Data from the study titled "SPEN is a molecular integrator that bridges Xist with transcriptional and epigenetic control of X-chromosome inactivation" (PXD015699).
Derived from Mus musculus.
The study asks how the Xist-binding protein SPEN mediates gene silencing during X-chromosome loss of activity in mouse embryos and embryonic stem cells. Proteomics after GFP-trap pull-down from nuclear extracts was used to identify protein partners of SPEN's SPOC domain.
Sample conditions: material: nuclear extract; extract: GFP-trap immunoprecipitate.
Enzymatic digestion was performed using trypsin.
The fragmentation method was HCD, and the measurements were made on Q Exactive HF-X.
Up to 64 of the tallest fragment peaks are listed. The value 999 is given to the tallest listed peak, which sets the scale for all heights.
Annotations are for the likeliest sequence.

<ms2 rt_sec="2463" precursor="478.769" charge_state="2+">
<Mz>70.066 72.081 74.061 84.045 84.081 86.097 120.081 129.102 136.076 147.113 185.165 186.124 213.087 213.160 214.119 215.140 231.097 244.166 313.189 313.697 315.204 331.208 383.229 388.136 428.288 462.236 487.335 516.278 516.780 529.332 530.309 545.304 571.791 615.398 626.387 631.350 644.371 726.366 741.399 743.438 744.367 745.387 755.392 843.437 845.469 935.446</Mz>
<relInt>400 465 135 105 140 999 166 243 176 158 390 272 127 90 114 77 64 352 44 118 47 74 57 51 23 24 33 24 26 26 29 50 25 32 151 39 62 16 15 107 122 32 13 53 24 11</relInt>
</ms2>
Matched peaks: Imm-L/I at 86.097, Imm-V at 72.081, Imm-P at 70.066, a2 at 185.165, y2 at 244.166, y1-H2O at 129.102, y1 at 147.113, Imm-K-NH3 at 84.081, Imm-E-H2O at 84.045, b2 at 213.160, internal EEE at 388.136, y6-H2O at 726.366
Peptide matches:
* LVEEELPK - 95%
PTMs: none
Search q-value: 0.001
Species: Mus musculus